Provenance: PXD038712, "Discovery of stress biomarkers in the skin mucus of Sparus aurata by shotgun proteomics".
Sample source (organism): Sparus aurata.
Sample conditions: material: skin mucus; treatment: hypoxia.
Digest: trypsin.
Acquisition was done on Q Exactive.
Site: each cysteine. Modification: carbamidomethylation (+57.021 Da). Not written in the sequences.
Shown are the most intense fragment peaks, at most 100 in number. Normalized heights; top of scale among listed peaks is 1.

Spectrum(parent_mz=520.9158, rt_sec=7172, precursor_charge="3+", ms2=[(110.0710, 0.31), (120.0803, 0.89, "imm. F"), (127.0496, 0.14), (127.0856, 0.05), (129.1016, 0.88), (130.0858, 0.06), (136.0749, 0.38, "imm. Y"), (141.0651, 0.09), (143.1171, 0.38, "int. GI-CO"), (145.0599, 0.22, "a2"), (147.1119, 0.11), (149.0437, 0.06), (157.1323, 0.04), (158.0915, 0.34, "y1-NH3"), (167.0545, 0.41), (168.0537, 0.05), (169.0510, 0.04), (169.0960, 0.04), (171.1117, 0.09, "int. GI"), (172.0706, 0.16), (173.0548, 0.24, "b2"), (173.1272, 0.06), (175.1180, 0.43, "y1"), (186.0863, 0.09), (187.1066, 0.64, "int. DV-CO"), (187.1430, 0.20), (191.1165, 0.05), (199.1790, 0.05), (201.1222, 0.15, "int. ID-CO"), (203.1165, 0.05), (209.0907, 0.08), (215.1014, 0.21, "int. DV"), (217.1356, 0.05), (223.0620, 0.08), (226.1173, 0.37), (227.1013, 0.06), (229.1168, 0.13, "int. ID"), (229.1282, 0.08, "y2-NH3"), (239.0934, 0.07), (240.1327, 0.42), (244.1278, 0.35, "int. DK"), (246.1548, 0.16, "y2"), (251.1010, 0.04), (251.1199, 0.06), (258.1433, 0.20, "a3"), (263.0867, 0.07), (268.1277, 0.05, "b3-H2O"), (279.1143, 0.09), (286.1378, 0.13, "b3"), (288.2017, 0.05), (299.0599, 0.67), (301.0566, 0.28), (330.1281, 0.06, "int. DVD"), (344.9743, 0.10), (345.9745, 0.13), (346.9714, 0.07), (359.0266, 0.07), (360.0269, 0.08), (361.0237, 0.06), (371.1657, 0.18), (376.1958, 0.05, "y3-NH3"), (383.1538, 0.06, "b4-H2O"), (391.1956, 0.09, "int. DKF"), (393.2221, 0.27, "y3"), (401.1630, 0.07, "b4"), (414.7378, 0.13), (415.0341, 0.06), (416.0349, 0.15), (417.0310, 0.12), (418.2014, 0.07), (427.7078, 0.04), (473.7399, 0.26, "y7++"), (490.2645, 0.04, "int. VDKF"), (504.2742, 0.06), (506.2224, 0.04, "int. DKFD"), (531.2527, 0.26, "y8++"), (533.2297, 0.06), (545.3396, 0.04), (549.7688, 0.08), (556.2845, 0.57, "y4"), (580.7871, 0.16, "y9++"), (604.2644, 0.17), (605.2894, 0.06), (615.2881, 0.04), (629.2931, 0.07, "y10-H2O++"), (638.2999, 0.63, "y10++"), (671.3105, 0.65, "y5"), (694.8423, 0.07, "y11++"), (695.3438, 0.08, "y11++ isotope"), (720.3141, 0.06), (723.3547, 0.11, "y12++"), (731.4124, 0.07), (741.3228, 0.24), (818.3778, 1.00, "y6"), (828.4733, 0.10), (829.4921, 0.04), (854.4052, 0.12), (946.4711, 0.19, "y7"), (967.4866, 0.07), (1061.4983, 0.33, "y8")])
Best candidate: N[Deamidated]GIDVDKFDYFAR, 98%
PTMs: deamidation on N1 | Formula: C71H101N17O23 | Monoisotopic mass: 1559.7256 Da | Intensity explained: 56% | Neutral mass: 1559.726 Da